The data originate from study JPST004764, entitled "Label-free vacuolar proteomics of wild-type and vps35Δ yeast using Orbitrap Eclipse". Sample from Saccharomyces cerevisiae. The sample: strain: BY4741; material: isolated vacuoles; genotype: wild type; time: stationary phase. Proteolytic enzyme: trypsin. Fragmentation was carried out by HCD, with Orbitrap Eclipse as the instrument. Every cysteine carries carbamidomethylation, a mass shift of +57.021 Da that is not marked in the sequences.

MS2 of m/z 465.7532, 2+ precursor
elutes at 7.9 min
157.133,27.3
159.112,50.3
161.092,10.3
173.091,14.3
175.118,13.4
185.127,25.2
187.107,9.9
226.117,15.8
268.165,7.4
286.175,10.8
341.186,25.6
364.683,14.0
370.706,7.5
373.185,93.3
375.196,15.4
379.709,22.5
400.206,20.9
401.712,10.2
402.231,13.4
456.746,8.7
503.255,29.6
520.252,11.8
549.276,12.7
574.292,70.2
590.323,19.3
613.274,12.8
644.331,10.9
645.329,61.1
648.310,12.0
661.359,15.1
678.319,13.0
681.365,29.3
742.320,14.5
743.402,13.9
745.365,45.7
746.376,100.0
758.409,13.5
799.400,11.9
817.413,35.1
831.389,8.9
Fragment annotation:
175.118 y1 +R
375.196 y3 +AE
503.255 y4 +Q
574.292 y5 +A
645.329 y6 +A
746.376 y7 +T
817.413 y8 +A
185.127 b2 +LA
286.175 b3 +T
364.683 y7-H2O^2+
799.400 y8-H2O
400.206 y8-H2O^2+
268.165 b3-H2O
157.133 a2
456.746 p-H2O^2+
173.091 int. AT
Proposed peptides:
- LATAAQAER (prob. 0.99)
Molecular formula: C38H67N13O14
Calculated monoisotopic mass: 929.4930 Da
Error: -1.3 ppm
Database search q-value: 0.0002
Protein's organism: Saccharomyces cerevisiae
Cleavage: one end was not made by the enzyme